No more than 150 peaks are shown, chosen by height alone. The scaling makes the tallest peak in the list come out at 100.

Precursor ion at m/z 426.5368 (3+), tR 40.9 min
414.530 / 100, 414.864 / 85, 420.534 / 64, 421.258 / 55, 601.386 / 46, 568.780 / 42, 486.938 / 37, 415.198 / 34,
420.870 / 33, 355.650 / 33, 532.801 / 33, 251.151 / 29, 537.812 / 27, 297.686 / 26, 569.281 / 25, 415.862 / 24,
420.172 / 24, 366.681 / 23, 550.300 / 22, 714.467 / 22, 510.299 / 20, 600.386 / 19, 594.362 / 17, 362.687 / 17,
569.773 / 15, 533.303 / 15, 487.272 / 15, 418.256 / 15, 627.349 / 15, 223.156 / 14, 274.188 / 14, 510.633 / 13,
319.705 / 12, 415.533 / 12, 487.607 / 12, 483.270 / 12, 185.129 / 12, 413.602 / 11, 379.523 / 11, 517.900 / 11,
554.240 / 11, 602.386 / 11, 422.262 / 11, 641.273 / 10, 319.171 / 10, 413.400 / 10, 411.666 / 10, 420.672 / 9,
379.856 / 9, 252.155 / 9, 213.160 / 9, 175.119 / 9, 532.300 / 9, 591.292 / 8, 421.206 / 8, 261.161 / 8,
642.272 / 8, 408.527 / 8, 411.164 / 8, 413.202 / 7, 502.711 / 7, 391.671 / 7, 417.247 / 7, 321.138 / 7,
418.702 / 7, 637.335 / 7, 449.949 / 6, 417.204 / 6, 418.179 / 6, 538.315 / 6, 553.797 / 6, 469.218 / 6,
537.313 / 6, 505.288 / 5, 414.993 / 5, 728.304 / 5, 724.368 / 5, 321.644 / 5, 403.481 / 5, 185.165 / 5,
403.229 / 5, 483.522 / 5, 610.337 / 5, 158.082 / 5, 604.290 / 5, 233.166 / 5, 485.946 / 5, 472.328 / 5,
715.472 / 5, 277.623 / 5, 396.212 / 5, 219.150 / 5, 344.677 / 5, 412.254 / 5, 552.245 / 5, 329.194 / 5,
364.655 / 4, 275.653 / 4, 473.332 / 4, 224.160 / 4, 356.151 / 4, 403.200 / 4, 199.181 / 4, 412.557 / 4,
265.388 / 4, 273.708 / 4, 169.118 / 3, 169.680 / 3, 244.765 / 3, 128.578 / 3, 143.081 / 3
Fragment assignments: 175.119 is y1 +R, 274.188 is y2 +V, 421.258 is y3 +F, 550.300 is y4 +E, 275.653 is y4²⁺, 637.335 is y5 +S, 319.171 is y5²⁺, 724.368 is y6 +S, 362.687 is y6²⁺, 554.240 is b4, 277.623 is b4²⁺, 641.273 is b5 +S, 321.138 is b5²⁺, 728.304 is b6 +S, 364.655 is b6²⁺, 502.711 is b8²⁺ +EF, 552.245 is b9²⁺ +V, 469.218 is y8-NH3²⁺, 355.650 is b6-H2O²⁺, 420.172 is b7-H2O²⁺, 420.534 is parent-H2O³⁺, 356.151 is b6-H2O²⁺ 13C, 420.672 is b7-H2O²⁺ 13C, 420.870 is parent-H2O³⁺ 13C, 421.206 is parent-H2O³⁺ 13C2, 422.262 is y3 13C, 642.272 is b5 13C
Sequence: HWTESSEFVR, 99%
Modified residues: none
Error: +3.8 ppm
Matched intensity: 26%
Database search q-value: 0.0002
Protein match: Little elongation complex subunit 1 (Ice1, E9Q286)
Residues: 454-463
Species: Mus musculus
Precursor neutral mass: 1276.589 Da
Order taken from the database: H1-E4

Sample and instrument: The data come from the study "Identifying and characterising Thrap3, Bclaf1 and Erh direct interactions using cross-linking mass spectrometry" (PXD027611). Sample origin: Mus musculus. Sample conditions: strain: mouse embryonic stem cells; material: nuclear extract; treatment: DSSO cross-linking; extract: anti-ARID1A immunoprecipitation, high-pH reversed-phase fractionated. The peptides result from digestion with trypsin. Mass spectrometer Orbitrap Fusion Lumos, fragmentation CID.